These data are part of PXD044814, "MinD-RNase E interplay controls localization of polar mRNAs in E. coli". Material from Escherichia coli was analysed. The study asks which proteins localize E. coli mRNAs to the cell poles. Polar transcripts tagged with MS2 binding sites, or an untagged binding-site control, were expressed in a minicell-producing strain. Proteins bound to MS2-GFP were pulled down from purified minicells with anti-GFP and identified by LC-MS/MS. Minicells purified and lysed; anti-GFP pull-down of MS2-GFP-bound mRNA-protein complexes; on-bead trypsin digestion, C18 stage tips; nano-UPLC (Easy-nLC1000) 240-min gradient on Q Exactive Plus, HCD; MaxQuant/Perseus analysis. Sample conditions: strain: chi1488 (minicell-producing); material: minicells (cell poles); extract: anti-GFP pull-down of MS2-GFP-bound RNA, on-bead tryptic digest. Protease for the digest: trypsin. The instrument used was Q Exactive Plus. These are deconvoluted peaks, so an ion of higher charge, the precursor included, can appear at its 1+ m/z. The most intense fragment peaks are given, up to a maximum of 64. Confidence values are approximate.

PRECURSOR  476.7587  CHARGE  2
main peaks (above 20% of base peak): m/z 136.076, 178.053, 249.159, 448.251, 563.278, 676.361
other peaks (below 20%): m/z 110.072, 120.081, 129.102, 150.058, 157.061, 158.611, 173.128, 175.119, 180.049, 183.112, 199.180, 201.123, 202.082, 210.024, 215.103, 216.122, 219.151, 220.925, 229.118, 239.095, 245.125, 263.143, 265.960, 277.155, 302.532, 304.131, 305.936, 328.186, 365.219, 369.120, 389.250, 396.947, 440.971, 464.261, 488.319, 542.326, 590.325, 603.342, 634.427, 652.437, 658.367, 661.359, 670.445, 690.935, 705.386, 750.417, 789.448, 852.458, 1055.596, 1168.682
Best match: YLLDSVSR (firm)
Modified residues: none
Molecular formula: C42H69N11O14
Calculated monoisotopic mass: 951.5025 Da
Precursor mass error: +0.3 ppm
Cleavages seen: 5 of 7
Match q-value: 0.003
Protein match: 1-deoxy-D-xylulose-5-phosphate synthase (dxs, Q8XE76)
Location: 38-45
Protein's organism: Escherichia coli
Precursor neutral mass: 951.503 Da
Annotated peaks: 136.076 is imm(Y); 175.119 is y1; 201.123 is LD-CO internal; 229.118 is LD internal; 245.125 is y2-NH3; 249.159 is a2; 277.155 is b2; 448.251 is y4; 563.278 is y5; 676.361 is y6; 789.448 is y7